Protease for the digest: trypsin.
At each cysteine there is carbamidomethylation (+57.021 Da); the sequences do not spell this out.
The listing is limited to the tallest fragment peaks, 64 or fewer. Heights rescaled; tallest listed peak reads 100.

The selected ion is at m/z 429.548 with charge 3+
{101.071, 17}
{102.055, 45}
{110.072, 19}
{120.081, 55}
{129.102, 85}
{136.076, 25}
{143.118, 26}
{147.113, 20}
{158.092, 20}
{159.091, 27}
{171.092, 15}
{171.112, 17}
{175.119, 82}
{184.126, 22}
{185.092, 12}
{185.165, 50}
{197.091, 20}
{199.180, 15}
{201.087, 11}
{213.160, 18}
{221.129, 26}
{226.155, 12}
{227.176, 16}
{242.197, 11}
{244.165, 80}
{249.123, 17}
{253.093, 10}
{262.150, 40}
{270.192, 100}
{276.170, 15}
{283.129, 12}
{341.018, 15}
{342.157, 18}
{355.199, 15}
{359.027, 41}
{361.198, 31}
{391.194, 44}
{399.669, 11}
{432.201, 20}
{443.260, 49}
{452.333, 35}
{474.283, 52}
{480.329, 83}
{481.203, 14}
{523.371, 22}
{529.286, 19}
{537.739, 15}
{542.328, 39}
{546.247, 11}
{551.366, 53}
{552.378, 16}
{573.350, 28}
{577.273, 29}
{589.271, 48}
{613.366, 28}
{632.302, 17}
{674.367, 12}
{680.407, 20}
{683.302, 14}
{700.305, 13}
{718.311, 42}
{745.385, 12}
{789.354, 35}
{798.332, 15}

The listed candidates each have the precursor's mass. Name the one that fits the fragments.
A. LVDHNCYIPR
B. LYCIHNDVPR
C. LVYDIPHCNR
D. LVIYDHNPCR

LVIYDHNPCR, choice D.

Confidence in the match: 99%
Peak labels: 175.119 is y1; 185.165 is a2; 136.076 is immonium Y; 158.092 is y1-NH3; 432.201 is y3; 110.072 is immonium H; 342.157 is y5++; 213.160 is b2; 537.739 is y8++; 798.332 is y6; 481.203 is y7++; 683.302 is y5; 546.247 is y4; 399.669 is y6++